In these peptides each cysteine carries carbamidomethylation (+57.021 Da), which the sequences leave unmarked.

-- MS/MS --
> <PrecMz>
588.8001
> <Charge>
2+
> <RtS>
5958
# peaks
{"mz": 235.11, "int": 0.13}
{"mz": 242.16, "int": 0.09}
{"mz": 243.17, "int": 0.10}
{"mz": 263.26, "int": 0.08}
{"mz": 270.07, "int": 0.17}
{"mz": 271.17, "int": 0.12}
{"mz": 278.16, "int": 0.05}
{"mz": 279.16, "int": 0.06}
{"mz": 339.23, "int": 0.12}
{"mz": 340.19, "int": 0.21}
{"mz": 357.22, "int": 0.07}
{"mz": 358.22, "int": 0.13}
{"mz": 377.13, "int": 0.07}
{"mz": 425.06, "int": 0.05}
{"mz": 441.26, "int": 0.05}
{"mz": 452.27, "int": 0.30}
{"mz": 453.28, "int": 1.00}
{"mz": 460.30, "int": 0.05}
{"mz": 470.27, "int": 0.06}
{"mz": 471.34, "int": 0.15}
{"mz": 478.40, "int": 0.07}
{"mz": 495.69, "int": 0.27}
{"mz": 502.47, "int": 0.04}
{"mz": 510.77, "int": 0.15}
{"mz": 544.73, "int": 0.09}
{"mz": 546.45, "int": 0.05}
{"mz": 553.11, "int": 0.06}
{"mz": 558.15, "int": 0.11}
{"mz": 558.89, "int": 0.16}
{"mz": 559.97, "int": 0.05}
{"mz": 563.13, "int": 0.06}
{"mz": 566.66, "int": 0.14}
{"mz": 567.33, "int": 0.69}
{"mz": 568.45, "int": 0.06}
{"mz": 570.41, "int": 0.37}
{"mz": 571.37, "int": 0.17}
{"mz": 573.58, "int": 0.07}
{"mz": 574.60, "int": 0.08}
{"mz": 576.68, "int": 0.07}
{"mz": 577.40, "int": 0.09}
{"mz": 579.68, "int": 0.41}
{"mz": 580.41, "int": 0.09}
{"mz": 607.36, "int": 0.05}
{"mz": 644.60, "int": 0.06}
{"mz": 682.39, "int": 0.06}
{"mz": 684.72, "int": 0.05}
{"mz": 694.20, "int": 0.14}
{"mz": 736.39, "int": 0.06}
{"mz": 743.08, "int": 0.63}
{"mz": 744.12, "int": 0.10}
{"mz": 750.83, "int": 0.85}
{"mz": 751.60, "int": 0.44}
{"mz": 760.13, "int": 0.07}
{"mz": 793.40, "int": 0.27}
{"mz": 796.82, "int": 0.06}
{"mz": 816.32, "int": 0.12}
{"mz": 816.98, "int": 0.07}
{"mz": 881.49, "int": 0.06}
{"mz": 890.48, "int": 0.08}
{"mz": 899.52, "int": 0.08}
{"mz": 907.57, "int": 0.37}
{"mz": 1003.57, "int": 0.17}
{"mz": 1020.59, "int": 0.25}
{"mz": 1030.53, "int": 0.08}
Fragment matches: y2 278.16; y3 377.13; y4 478.40; y5 607.36; y6 736.39; y7 793.40; y8 907.57; y9 1020.59; y9²⁺ 510.77; b2 270.07; b4 441.26; b5 570.41; b8 899.52; b9 1030.53; y4-H2O 460.30; y8-NH3 890.48; y9-NH3 1003.57; b6-NH3 682.39; b8-H2O 881.49; a2 242.16; prec-H2O²⁺ 579.68; b5 iso1 571.37
Top candidate: [Carbamyl]-LLNGEETVMK
Match probability: 85%
Could also be: something unlisted, probability 15%
Mods: carbamylation on the N-terminus
Theoretical neutral mass: 1175.5856 Da
Explained intensity: 30%
Bond coverage: 9 of 9
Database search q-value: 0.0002
Taxon: Bacillus subtilis
Order not fixed by the main ion series: none

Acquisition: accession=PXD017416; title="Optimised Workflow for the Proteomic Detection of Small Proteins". The sample comes from Bacillus subtilis subsp. subtilis str. 168. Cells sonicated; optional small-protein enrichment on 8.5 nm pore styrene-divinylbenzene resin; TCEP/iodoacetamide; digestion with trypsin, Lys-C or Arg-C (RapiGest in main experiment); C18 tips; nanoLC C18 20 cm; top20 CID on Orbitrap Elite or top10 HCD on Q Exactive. Sample details: strain: 168 trp+; material: cells; extract: Lys-C digest; method: LTQ Orbitrap Elite, CID. Proteins were digested with trypsin. The spectra were recorded with CID fragmentation. MS2 resolution: low (0.5 m/z tolerance).